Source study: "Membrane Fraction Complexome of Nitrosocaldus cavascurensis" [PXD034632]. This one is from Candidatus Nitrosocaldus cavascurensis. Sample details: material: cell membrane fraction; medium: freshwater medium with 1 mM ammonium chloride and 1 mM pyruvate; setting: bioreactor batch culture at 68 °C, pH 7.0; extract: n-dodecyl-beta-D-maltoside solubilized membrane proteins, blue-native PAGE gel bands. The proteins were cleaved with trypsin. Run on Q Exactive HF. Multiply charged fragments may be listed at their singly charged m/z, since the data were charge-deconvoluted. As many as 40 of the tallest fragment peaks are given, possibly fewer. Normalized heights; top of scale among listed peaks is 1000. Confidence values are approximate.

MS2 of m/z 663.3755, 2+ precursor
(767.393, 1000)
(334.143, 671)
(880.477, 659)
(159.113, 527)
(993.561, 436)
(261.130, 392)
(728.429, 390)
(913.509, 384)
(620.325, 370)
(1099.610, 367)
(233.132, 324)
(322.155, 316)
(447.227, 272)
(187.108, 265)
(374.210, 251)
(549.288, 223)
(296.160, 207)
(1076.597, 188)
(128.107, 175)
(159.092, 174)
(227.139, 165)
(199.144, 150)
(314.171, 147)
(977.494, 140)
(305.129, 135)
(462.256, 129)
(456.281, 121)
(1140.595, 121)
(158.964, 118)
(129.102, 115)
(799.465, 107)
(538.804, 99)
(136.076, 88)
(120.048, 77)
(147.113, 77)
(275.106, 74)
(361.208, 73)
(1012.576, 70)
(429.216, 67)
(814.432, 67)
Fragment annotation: 728.429: y6; 799.465: y7; 913.509: y8; 1012.576: y9; 1099.610: y10; 227.139: b2; 314.171: b3; 296.160: b3-H2O; 128.107: a1; 199.144: a2
Leading candidate: [Acetyl]-IASVNAPLTIER
Estimated confidence: very low, 30%
Precursor neutral mass: 1324.736 Da